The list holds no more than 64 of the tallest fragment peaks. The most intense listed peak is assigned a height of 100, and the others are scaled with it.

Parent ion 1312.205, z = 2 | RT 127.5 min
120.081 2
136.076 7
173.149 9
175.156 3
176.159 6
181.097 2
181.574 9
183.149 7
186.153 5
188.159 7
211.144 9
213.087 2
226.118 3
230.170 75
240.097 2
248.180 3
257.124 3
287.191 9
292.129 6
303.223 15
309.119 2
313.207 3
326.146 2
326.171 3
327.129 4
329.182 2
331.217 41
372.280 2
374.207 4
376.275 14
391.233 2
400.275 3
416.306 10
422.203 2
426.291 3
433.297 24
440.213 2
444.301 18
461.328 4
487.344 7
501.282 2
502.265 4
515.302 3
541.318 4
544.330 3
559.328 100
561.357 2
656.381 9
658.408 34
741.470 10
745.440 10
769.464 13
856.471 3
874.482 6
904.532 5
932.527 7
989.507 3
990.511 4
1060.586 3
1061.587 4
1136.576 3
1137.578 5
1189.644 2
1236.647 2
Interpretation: (tmt)-TLDPLYQQSLVFDESPQGK(tmt) (99%)
Elemental formula: C113[13C]8H189N25[15N]2O37; Theoretical neutral mass: 2622.3947 Da; Intensity explained: 82%; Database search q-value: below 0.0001; Protein match: Regulating synaptic membrane exocytosis protein 1 (Rims1, Q99NE5); Location: 1370-1388; Measured neutral mass: 2622.395 Da; Residues whose order the peaks leave open: Q8-V11
Fragment assignments:
559.328,b3
230.170,cleaved tag
331.217,b1
658.408,y4
433.297,y2
444.301,b2
303.223,a1
376.275,y1
769.464,b5
745.440,y5
416.306,a2
741.470,a5
656.381,b4
211.144,int PL
183.149,int PL-CO
932.527,b6
136.076,immonium Y
874.482,y6
292.129,int YQ
904.532,a6
1137.578,y8 iso1
374.207,int PLY
541.318,b3-H2O
502.265,int PLYQ
544.330,y3-NH3
1136.576,y8
856.471,y6-H2O
257.124,int QQ
326.171,int LDP
226.118,int PQ
989.507,y7
426.291,b2-H2O
1060.586,b7
561.357,y3
213.087,int DP
120.081,immonium F
329.182,int QSL

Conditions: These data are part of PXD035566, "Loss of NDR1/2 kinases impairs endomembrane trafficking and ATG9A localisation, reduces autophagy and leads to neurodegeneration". The sample analysed here came from Mus musculus. Protease used: trypsin. Peptides were fragmented with HCD and the spectra were recorded on Orbitrap Eclipse.